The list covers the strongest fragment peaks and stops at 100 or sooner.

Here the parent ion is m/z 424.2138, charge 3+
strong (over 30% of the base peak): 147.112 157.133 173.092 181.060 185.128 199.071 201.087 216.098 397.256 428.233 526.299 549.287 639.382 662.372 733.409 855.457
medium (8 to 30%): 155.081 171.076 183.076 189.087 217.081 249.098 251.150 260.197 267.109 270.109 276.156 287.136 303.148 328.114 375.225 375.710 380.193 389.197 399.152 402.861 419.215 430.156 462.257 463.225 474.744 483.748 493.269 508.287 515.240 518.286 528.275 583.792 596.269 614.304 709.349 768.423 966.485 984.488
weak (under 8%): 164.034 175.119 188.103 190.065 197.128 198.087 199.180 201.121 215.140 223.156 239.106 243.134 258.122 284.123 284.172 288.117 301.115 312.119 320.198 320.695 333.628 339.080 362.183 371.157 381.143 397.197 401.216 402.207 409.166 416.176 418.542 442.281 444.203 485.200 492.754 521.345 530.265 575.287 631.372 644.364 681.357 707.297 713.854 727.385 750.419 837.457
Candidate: SQAESEIEHLK [almost certain]
Molecular formula: C53H87N15O21 | Monoisotopic mass: 1269.6201 Da | Precursor error: -0.4 ppm | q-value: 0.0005 | Precursor neutral mass: 1269.620 Da | Residues whose order the peaks leave open: S1-Q2
Identified fragments: [(147.112, "y1"), (188.103, "a2"), (198.087, "b2-H2O"), (199.071, "b2-NH3"), (216.098, "b2"), (260.197, "y2"), (270.109, "b3-NH3"), (287.136, "b3"), (288.117, "AES internal"), (320.198, "y5^2"), (362.183, "IEH-H2O internal"), (375.710, "y6-H2O^2"), (380.193, "IEH internal"), (397.256, "y3"), (399.152, "b4-NH3"), (416.176, "b4"), (418.542, "p-NH3^3"), (428.233, "y7^2"), (483.748, "y8-H2O^2"), (485.200, "b5-H2O"), (492.754, "y8^2"), (508.287, "y4-H2O"), (526.299, "y4"), (528.275, "y9^2"), (583.792, "y10-NH3^2"), (639.382, "y5"), (750.419, "y6-H2O"), (768.423, "y6"), (837.457, "y7-H2O"), (855.457, "y7"), (966.485, "y8-H2O"), (984.488, "y8")]

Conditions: Sample from Arabidopsis thaliana. Protease for the digest: trypsin.